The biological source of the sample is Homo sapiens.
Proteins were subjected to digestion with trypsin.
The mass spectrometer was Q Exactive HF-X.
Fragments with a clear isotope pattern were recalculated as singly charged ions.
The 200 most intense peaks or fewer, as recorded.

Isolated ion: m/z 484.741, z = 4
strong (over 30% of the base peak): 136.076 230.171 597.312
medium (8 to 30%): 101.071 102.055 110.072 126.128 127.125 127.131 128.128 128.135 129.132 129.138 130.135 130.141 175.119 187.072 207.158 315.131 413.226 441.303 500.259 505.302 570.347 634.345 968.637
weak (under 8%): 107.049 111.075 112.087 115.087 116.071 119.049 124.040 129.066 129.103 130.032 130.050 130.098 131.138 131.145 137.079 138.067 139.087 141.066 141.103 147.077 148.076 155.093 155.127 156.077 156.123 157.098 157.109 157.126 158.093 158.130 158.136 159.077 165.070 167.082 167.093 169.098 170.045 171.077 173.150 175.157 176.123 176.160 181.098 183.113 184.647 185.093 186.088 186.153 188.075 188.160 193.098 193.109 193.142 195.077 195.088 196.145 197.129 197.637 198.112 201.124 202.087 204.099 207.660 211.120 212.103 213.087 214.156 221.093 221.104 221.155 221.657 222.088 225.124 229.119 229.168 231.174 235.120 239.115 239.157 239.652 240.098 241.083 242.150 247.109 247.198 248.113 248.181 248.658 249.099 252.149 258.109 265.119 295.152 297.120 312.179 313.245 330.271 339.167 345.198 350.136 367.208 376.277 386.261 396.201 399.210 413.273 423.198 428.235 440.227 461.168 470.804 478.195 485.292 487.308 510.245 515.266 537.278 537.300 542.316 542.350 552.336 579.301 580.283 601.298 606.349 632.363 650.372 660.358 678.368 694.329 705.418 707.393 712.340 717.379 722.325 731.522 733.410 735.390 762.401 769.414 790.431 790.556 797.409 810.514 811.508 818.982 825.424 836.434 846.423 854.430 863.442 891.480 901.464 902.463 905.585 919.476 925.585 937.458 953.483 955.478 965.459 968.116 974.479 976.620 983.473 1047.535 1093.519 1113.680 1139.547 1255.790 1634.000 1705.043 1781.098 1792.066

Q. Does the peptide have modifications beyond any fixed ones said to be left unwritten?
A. Yes, the following: oxidation on M1 and a TMT 6/10/11-plex tag on K2.

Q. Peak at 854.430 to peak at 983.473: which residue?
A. Spacing 129.043 -> glutamate (E), residue mass 129.043.

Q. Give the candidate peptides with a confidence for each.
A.
#1 M[Oxidation]K[TMT6plex]EYGEQIDPSTHR - 0.99

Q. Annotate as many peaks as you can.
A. 101.07 -> Imm-Q, 102.06 -> Imm-E, 110.07 -> Imm-H, 111.08 -> Imm-H isotope, 112.09 -> Imm-R-NH3, 126.13 -> reporter, 127.13 -> reporter, 127.13 -> reporter, 128.13 -> reporter, 128.14 -> reporter, 129.13 -> reporter, 129.14 -> reporter, 130.14 -> reporter, 130.14 -> reporter, 131.14 -> reporter, 131.15 -> reporter, 136.08 -> Imm-Y, 137.08 -> Imm-Y isotope, 157.10 -> internal PS-CO, 157.11 -> y1-H2O, 158.09 -> y1-NH3, 159.08 -> internal GE-CO, 167.08 -> internal PS-H2O, 175.12 -> y1, 176.12 -> y1 isotope, 185.09 -> internal PS, 187.07 -> internal GE, 188.08 -> internal GE isotope, 193.10 -> internal YG-CO, 198.11 -> y3-H2O(2+), 201.12 -> internal ID-CO, 211.12 -> internal TH-CO, 213.09 -> internal DP, 214.16 -> internal QI-CO, 221.09 -> internal YG, 221.10 -> internal TH-H2O, 229.12 -> internal ID, 230.17 -> tag ion, 231.17 -> tag ion isotope, 239.12 -> internal TH, 240.10 -> internal EQ-H2O, 242.15 -> internal QI, 258.11 -> internal EQ, 295.15 -> y2-NH3, 297.12 -> internal GEQ-H2O, 312.18 -> y2, 315.13 -> internal GEQ, 350.14 -> internal EYG, 396.20 -> y3-NH3, 399.21 -> b4(2+), 413.23 -> y3, 423.20 -> internal PSTH, 441.30 -> b2-CH4SO, 478.20 -> internal YGEQ, 487.31 -> internal K[TMT6plex]E, 500.26 -> y4, 505.30 -> b2, 570.35 -> b3-CH4SO, 579.30 -> y5-H2O, 580.28 -> y5-NH3, 597.31 -> y5, 606.35 -> a3, 632.36 -> internal K[TMT6plex]EY-H2O, 634.35 -> b3, 650.37 -> internal K[TMT6plex]EY, 694.33 -> y6-H2O, 707.39 -> internal K[TMT6plex]EYG, 712.34 -> y6, 733.41 -> b4-CH4SO, 769.41 -> a4, 790.43 -> b5-CH4SO, 797.41 -> b4, 825.42 -> y7, 854.43 -> b5, 919.48 -> b6-CH4SO, 953.48 -> y8, 955.48 -> a6, 965.46 -> b6-H2O, 983.47 -> b6, 1047.54 -> b7-CH4SO, 1093.52 -> b7-H2O, 1139.55 -> y10

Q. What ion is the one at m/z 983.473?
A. The ion at m/z 983.473 is b6, corresponding to the first 6 residues (MKEYGE), charge 1+.

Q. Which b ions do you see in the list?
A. b2, b3, b4, b5 and b6.

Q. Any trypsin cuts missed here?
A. n = 1; after K2.

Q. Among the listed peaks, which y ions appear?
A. y1, y2, y3, y4, y5, y6, y7, y8 and y10.